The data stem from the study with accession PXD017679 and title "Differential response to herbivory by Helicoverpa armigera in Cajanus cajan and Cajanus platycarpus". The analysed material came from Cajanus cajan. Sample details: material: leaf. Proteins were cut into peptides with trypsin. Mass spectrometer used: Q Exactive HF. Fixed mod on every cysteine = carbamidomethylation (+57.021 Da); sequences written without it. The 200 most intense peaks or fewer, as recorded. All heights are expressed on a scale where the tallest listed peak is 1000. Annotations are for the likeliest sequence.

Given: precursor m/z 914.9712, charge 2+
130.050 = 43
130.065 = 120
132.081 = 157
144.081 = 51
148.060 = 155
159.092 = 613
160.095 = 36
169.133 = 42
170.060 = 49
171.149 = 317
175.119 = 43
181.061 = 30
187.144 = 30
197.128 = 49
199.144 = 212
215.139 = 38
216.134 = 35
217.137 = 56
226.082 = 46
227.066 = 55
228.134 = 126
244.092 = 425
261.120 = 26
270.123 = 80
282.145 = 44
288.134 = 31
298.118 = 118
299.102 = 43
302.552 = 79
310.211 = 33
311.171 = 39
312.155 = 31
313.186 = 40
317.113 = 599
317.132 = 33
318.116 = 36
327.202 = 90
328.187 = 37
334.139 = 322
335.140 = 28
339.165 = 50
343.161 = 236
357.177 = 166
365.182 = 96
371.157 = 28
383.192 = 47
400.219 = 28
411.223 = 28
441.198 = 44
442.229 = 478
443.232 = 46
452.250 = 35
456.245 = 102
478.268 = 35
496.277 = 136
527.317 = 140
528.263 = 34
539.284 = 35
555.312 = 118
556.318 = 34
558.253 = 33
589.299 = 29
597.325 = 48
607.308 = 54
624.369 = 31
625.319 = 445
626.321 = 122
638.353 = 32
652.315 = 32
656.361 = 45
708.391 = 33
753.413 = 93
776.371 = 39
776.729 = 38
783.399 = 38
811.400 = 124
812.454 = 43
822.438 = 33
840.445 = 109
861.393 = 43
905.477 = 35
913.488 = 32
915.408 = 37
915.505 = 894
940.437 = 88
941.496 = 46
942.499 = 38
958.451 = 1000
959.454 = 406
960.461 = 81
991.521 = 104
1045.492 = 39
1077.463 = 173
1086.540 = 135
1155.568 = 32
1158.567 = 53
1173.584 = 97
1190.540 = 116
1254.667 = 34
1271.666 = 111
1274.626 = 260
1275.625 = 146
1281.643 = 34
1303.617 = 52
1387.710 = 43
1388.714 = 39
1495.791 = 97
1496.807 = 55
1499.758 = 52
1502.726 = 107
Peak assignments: y_1 +E 148.060, y_2 +W 334.139, y_7 861.393, y_8 +P 958.451, y_9 +K 1086.540, y_10 +S 1173.584, y_11 +T 1274.626, y_12 +I 1387.710, y_13 +D 1502.726, b_2 +VV 199.144, b_3 +Q 327.202, b_4 +D 442.229, b_5 +I 555.312, b_6 +T 656.361, b_14 1495.791, y_1-H2O 130.050, y_4-H2O 558.253, y_8-H2O 940.437, y_10-H2O 1155.568, b_6-H2O 638.353, a_2 171.149, a_5 527.317, internal-IT-CO 187.144, internal-IT-H2O 197.128, internal-IT 215.139, internal-SK 216.134, internal-VQ 228.134, internal-QD 244.092, internal-PPS 282.145, internal-SKP 313.186, internal-VQD 343.161, internal-QDI 357.177, internal-PPST 383.192, internal-VQDI 456.245, internal-PPSTI 496.277, internal-PSTIE 528.263, internal-PPSTIE 625.319, imm W 159.092, imm W isotope 160.095, y_2 isotope 335.140, b_4 isotope 443.232, b_5 isotope 556.318, internal-PPSTIE isotope 626.321, y_8 isotope 959.454, y_8 2nd isotope 960.461, y_11 isotope 1275.625, y_12 isotope 1388.714
Candidates, best first:
#1 VVQDITSKPPSTIEWE (prob. 99%)
Calculated mass: 1827.9254 Da
Backbone bonds with an ion: 10 of 15
Protein: GMP synthase [glutamine-hydrolyzing] (KK1_011888, A0A151TF62)
Residues: 515-530
Protein's organism: Cajanus cajan
Precursor neutral mass: 1827.928 Da
Order not shown by the fragments: P10-E14